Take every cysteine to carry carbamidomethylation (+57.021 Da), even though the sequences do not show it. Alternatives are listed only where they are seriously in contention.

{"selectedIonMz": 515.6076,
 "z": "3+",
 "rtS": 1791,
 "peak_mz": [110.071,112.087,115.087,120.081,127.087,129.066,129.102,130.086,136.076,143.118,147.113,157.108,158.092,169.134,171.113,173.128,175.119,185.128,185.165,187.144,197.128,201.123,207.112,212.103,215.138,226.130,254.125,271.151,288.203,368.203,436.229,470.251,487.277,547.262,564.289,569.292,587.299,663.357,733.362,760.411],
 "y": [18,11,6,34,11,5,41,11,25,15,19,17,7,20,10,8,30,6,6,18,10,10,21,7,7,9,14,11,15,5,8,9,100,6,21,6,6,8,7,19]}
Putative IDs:
1) DKIETPTPVQFNR | very high, 99%
Precursor error: +1.0 ppm
Intensity explained: 30%
Backbone bonds with an ion: 6 of 12
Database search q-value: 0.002
Observed mass: 1543.801 Da
Order not fixed by the main ion series: D1-T5, P6-T7, F11-N12
Labelled peaks:
112.087  imm R-NH3
120.081  imm F
157.108  y1-H2O
158.092  y1-NH3
175.119  y1
271.151  y2-H2O
436.229  y3
547.262  y4-NH3
564.289  y4
569.292  b5-H2O
587.299  b5
663.357  y5
760.411  y6

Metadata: Cleavage enzyme: trypsin. Fragmentation was done with HCD.